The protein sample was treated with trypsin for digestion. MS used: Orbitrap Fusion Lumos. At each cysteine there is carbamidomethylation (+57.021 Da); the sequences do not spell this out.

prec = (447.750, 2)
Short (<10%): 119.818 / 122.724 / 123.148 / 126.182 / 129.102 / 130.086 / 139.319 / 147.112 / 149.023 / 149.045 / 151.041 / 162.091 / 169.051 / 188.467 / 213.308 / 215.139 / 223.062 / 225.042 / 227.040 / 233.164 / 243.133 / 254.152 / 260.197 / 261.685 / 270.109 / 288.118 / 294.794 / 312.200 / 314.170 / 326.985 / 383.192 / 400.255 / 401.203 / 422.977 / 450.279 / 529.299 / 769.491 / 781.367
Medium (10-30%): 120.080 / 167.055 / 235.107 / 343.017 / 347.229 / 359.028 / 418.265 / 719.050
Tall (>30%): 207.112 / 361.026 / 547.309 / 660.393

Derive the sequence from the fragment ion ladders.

With a charge of 2+, the precursor at m/z 447.750 amounts to 893.485 Da as a neutral molecule.

y ions, from the C-terminus, starting at water plus a proton (19.018):
y1 147.112: +128.094 = K
y2 260.197: +113.085 = L/I
y3 347.229: +87.032 = S
y4 418.265: +71.036 = A
y5 547.309: +129.044 = E
y6 660.393: +113.084 = L/I
From the last y ion to the intact peptide (MH+): 234.10 = possibly A + Y, or F + S, or H + P

Sequence with mass gaps: [234.10]LEASLK. Leu and Ile weigh the same, so both are written L.

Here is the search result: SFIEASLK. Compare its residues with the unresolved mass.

234.10: SF, 234.100 by calculation
The peptide's calculated mass is 893.486 Da.

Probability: 99%
Fragment ions: 120.08 imm. F, 129.10 y1-H2O, 130.09 y1-NH3, 147.11 y1, 207.11 a2, 215.14 IE-CO internal, 235.11 b2, 243.13 IE internal, 260.20 y2, 270.11 EAS-H2O internal, 288.12 EAS internal, 314.17 IEA internal, 347.23 y3, 400.26 y4-H2O, 401.20 IEAS internal, 418.27 y4, 529.30 y5-H2O, 547.31 y5, 660.39 y6